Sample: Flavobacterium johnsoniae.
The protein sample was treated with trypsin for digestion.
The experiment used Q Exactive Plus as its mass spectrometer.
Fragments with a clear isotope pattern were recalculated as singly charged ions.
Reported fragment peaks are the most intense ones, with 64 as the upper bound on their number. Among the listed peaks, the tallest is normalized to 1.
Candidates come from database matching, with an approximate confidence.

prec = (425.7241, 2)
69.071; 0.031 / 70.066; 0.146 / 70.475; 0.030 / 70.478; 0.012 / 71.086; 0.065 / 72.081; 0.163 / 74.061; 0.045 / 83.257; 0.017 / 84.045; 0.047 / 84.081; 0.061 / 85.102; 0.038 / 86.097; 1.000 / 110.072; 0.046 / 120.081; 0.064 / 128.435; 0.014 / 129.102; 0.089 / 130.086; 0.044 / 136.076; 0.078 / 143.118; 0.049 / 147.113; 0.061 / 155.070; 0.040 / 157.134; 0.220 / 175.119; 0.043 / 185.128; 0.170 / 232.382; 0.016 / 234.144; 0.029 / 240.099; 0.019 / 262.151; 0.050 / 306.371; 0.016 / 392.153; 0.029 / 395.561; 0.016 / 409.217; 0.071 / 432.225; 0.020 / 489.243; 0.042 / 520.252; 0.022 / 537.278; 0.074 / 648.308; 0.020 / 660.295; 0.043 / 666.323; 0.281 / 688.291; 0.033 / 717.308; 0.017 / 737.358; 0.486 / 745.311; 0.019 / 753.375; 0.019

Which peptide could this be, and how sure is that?
IAEQFSR
ID confidence: 99%

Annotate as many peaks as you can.
Imm-E-H2O 84.045, Imm-L/I 86.097, Imm-F 120.081, a2 157.134, y1 175.119, b2 185.128, y2 262.151, y3 409.217, y4-NH3 520.252, y4 537.278, y5-H2O 648.308, y5 666.323, y6 737.358

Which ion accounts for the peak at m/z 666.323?
At m/z 666.323 the ion is y5, which denotes the last 5 residues (EQFSR), charge 1+.

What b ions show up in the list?
b2.